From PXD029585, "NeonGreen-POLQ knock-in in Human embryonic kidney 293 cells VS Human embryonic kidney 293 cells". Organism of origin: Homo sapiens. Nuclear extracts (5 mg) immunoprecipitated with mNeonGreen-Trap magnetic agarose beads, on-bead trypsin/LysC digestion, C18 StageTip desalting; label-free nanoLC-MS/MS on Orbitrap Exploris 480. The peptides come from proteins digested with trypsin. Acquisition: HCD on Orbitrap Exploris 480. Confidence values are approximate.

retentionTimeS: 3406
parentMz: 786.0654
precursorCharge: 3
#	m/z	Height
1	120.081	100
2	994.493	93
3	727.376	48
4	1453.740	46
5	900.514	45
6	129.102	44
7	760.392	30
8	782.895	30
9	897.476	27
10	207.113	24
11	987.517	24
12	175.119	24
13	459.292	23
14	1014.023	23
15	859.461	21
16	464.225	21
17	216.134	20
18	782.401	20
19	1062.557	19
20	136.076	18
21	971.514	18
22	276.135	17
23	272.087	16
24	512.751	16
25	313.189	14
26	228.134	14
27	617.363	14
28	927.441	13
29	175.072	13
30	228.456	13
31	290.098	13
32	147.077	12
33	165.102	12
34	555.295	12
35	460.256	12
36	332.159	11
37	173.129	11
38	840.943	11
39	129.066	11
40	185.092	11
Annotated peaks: 175.119 y1, 994.493 y9, 1453.740 y13, 727.376 y13(2+), 840.943 y15(2+), 897.476 y16(2+), 175.072 b2, 290.098 b3, 332.159 y3-NH3, 782.401 y14-H2O(2+), 782.895 y14-NH3(2+), 272.087 b3-H2O, 147.077 a2, 216.134 int(SK), 228.134 int(VQ), 313.189 int(SKP), 460.256 int(PFSK), 120.081 imm(F), 136.076 imm(Y)
Interpretation: SSDSSVIVQPFSKPGYITNSSR
Estimated probability: 90%
Mods: none; Theoretical neutral mass: 2355.1707 Da; Mass error: +1.6 ppm; Explained intensity: 56%; Bond coverage: 7 of 21; Protein: Zinc finger protein 280D (ZNF280D, Q6N043); Organism: Homo sapiens; Observed mass: 2355.174 Da; Order not shown by the fragments: S4-V6, V8-Q9, P10-K13, P14-S21